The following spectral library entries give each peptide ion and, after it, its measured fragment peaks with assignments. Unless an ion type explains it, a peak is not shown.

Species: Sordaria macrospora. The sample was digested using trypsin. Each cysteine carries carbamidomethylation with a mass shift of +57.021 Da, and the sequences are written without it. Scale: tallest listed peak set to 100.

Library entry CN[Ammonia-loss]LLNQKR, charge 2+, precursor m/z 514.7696
```text
* 84.082, 7 <imm K-NH3>
* 86.097, 100 <imm L/I>
* 112.087, 2 <imm R-NH3>
* 175.119, 24 <y1>
* 243.111, 1 <int NQ>
* 258.056, 7 <b2>
* 303.214, 12 <y2>
* 329.704, 10 <y5^2>
* 343.144, 30 <a3>
* 371.138, 40 <b3>
* 386.244, 5 <y6^2>
* 431.273, 18 <y3>
* 456.228, 3 <a4>
* 484.222, 5 <b4>
* 506.257, 7 <precursor-NH3^2>
* 528.288, 25 <y4-NH3>
* 545.317, 81 <y4>
* 641.373, 10 <y5-NH3>
* 658.401, 42 <y5>
* 771.482, 5 <y6>
```
How sure: 0.90